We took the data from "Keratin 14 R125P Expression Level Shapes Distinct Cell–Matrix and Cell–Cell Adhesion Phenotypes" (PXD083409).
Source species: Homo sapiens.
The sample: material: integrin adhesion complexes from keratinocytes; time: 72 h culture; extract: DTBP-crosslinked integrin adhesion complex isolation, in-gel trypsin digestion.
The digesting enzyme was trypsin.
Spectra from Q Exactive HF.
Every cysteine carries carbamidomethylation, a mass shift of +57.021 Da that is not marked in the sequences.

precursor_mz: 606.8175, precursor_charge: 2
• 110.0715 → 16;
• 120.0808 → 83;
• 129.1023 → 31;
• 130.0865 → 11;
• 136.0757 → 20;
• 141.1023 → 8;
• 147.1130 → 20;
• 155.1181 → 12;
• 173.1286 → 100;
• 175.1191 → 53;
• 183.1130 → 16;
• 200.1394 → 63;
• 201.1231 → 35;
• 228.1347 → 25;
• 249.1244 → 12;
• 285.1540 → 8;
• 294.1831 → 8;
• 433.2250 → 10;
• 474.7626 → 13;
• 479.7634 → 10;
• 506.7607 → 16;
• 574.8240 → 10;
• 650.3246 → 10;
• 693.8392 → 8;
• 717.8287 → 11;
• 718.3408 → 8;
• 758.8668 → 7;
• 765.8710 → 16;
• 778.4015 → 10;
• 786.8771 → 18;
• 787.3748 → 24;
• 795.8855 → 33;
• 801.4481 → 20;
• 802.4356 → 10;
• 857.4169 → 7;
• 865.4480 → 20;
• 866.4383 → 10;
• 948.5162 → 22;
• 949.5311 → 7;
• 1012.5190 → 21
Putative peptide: SLFSDKQM[Oxidation]IK
How sure: very likely
Elemental formula: C53H89N13O17S | Monoisotopic mass: 1211.6220 Da | Precursor error: -1.3 ppm | Protein: DNA replication licensing factor MCM4 (MCM4, P33991) | Position in protein: 344-353 | Species: Homo sapiens | Observed mass: 1211.620 Da | Order not shown by the fragments: S1-L2, D5-I9
Assigned peaks: 147.1130 (y1), 778.4015 (y6), 865.4480 (y7), 433.2250 (y7++), 1012.5190 (y8), 506.7607 (y8++), 201.1231 (b2), 129.1023 (y1-H2O), 130.0865 (y1-NH3), 801.4481 (y7-CH4SO), 948.5162 (y8-CH4SO), 474.7626 (y8-CH4SO++), 183.1130 (b2-H2O), 173.1286 (a2), 574.8240 (precursor-CH4SO++), 120.0808 (imm. F)